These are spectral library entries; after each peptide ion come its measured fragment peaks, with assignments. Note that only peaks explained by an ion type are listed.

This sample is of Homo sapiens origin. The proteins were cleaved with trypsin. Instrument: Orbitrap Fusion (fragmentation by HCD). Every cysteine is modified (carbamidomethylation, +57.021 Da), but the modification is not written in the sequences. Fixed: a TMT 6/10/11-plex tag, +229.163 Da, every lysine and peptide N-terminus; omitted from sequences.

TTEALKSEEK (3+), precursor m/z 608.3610
747.435   11 = y9^2+ M+1,
746.931   11 = y9^2+,
745.427   11 = b5,
724.404   9 = b9^2+,
721.392   29 = y4,
696.911   5 = y8^2+ M+1,
696.408   5 = y8^2+,
659.884   9 = b8^2+,
634.360   10 = y3,
632.350   15 = b4,
631.887   12 = y7^2+,
602.690   6 = parent-NH3^3+,
602.348   9 = parent-H2O^3+,
596.368   12 = y6^2+,
561.306   21 = b3,
551.841   9 = b6^2+,
539.829   6 = y5^2+,
533.312   7 = a3,
505.319   16 = y2,
432.259   5 = b2,
376.275   25 = y1,
331.218   17 = b1,
303.222   7 = a1,
230.170   100 = tag ion
Estimated confidence: very strong, 99%

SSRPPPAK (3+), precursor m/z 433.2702
738.470   26 = y5,
641.417   42 = y4,
560.336   11 = b3,
544.374   76 = y3,
543.305   88 = b3-NH3,
447.314   33 = y2,
404.231   21 = b2,
377.730   26 = b5^2+,
376.276   59 = y1,
369.741   20 = y5^2+,
321.216   41 = y4^2+,
320.684   23 = b4-NH3^2+,
317.200   18 = b1,
280.671   40 = b3^2+,
230.170   100 = tag ion
Estimated confidence: very strong, 99%

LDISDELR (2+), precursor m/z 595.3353
902.461   16 = b6,
773.423   31 = b5,
732.389   12 = y6,
658.398   5 = b4,
571.364   4 = b3,
458.281   22 = b2,
430.289   6 = a2,
417.246   13 = y3,
343.253   27 = b1,
315.258   19 = a1,
288.202   27 = y2,
271.175   4 = y2-NH3,
230.169   100 = tag ion,
175.118   31 = y1,
158.092   6 = y1-NH3
Estimated confidence: very strong, 99%

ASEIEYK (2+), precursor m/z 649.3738
997.539   11 = y6,
922.471   7 = b6,
781.468   10 = y4,
759.409   22 = b5,
731.411   4 = a5,
668.382   15 = y3,
640.367   5 = parent-H2O^2+,
630.365   16 = b4,
602.372   6 = a4,
539.339   19 = y2,
517.279   30 = b3,
489.285   8 = a3,
388.240   6 = b2,
376.275   34 = y1,
360.244   5 = a2,
301.206   16 = b1,
273.212   15 = a1,
230.170   100 = tag ion
Estimated confidence: very strong, 99%